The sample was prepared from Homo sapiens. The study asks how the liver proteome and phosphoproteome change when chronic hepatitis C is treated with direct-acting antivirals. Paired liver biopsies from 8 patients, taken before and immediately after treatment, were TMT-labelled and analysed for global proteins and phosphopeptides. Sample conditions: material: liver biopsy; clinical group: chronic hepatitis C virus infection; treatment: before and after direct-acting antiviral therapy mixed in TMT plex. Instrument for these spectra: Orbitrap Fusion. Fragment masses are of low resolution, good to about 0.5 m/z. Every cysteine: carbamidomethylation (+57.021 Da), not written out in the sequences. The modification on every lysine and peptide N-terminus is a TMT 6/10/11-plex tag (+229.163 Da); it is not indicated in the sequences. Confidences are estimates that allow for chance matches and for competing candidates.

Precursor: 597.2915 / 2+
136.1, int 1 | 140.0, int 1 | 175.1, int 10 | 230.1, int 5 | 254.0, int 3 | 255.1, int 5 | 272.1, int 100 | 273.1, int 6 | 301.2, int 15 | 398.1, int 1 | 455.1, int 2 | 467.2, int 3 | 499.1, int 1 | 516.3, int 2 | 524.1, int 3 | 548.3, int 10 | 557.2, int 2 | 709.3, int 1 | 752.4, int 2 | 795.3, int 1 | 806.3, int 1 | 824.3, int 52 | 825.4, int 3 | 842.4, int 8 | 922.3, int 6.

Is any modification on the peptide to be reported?
Yes (phosphorylation on S3).

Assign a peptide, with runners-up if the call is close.
APS[Phospho]EIDPR
Match probability: 98%
Lower-ranked matches: none

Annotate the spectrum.
272.1 y2, 824.3 b6-98, 301.2 b1, 175.1 y1, 548.3 parent-98(2+), 922.3 b6, 255.1 y2-17, 254.0 y2-18, 825.4 b6-98 M+1, 467.2 b3-98, 709.3 b5-98, 795.3 y7-98

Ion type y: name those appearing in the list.
y1 and y2.

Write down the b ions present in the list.
b1 and b6.